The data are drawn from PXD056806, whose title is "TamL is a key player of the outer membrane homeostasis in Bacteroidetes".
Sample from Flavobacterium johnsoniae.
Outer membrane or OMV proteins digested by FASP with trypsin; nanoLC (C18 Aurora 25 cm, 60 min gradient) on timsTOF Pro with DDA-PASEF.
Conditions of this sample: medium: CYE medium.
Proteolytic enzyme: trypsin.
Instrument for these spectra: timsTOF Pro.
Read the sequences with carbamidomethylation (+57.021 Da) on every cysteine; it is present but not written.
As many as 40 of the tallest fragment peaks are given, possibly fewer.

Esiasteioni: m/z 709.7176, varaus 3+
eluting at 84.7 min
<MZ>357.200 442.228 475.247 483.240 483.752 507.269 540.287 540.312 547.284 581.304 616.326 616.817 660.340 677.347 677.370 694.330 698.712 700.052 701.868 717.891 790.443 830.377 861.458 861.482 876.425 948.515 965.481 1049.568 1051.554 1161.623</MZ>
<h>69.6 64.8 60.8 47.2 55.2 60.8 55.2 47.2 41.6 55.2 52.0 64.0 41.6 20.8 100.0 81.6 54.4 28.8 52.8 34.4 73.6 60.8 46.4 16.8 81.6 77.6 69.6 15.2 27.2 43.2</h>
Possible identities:
- TAHPMGVLSALTSALTAFNPK | 90%
Modifications: none | Chemical formula: C95H155N25O28S | Precursor error: +5.4 ppm | Intensity explained: 44% | Bond coverage: 7 of 20 | Measured neutral mass: 2126.131 Da
What each peak is: b10++ (483.240), b12-H2O++ (581.304), y6-NH3 (660.340), y6 (677.370), b7 (694.330), y7 (790.443), y8 (861.482), b9-H2O (876.425), y9 (948.515), b10 (965.481), y10 (1049.568), b12-H2O (1161.623)